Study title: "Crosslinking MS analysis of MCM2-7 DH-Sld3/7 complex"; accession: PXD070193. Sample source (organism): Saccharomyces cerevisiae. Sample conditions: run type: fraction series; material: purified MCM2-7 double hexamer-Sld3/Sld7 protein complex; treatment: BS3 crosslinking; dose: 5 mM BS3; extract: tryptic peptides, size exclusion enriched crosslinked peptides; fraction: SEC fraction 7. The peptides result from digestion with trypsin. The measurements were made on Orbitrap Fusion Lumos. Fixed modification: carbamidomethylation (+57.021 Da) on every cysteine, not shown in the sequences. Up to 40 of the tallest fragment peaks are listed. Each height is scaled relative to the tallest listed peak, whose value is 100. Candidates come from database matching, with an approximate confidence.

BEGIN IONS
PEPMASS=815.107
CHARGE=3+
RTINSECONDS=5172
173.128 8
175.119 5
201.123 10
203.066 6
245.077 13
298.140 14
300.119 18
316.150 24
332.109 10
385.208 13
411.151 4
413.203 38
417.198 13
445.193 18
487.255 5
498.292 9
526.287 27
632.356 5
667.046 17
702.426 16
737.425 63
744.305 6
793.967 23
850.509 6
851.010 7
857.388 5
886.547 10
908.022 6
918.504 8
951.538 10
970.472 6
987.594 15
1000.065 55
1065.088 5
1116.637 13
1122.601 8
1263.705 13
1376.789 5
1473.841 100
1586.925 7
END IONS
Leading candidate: LSDEPSDIIPLFETAITQVAKR (0.99)
Modifications: none
Calculated monoisotopic mass: 2442.3006 Da
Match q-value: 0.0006
Protein's organism: Saccharomyces cerevisiae
Precursor neutral mass: 2442.299 Da
Residues the ladder does not order: L1-S2, A15-I16, T17-K21
Identified fragments:
- y13, 1473.841
- y13++, 737.425
- y18++, 1000.065
- int. PSDI, 413.203
- int. PSDII, 526.287
- b3, 316.150
- y14++, 793.967
- int. PSD, 300.119
- b4, 445.193
- y6, 702.426
- y9, 987.594
- b3-H2O, 298.140
- y10, 1116.637
- y11, 1263.705
- a4, 417.198
- int. DE, 245.077
- b2, 201.123
- y17++, 951.538
- int. SDE, 332.109
- y8, 886.547
- a2, 173.128
- y15++ M+1, 851.010
- y14, 1586.925
- y15++, 850.509
- b7, 744.305
- y16++, 908.022
- b9, 970.472
- int. SD, 203.066
- b8, 857.388
- y1, 175.119
- y12, 1376.789
- int. PLFE, 487.255
- y11++, 632.356